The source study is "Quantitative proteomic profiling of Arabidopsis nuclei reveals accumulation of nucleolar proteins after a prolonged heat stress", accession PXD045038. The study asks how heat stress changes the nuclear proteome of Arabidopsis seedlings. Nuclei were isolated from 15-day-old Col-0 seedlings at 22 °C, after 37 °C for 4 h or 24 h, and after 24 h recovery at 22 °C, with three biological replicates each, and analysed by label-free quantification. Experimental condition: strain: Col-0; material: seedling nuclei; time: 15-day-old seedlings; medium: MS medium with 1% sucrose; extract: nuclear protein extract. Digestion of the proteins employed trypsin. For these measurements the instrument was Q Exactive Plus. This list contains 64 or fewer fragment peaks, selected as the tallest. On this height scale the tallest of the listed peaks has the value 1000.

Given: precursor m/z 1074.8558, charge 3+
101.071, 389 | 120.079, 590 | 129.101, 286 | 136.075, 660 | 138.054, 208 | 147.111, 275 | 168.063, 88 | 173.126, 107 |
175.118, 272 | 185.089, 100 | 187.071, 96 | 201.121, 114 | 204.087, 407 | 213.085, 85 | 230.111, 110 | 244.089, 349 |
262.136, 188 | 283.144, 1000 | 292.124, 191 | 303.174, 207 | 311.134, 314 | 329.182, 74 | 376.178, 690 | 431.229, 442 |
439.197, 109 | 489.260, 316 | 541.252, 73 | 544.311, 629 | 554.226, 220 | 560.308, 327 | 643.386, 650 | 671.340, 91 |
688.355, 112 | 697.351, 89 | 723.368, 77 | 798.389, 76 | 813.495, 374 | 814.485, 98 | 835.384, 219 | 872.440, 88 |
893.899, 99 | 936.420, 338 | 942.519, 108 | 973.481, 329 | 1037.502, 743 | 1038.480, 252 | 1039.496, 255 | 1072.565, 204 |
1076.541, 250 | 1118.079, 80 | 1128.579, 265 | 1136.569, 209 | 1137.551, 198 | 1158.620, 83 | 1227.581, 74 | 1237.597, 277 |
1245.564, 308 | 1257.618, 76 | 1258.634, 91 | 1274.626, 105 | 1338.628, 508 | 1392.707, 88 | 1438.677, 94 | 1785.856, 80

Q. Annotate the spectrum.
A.
ion	m/z
y1 +K	147.111
y2 +D	262.136
y3 +N	376.178
y4 +I	489.260
y5 +A	560.308
y6 +Q	688.355
y7 +M(ox)	835.384
y9 +TT	1037.502
y10 +V	1136.569
y11 +T	1237.597
y12 +T	1338.628
y21++	1118.079
y26++	1392.707
b2 +FY	311.134
b3 +Q	439.197
b4 +D	554.226
b10	1245.564
b16	1785.856
y1-H2O	129.101
y6-NH3	671.340
y8-CH4SO	872.440
b10-H2O	1227.581
a2	283.144
int. VT-CO	173.126
int. PD-CO	185.089
int. VT	201.121
int. PD	213.085
int. TGA	230.111
int. QD	244.089
int. VTGA	329.182
immonium Q	101.071
immonium F	120.079
immonium Y	136.075

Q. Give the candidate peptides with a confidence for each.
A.
* FYQDSSFLTRPDVTGAVTTVTTM(ox)QAINDK | 99%

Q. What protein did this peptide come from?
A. Nuclear transport factor 2 (NTF2, Q9FME2), residues 37 to 65; it is shared, with other genes numbering 2.

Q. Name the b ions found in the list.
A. b2, b3, b4, b10 and b16.

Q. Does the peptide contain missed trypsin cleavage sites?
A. Zero.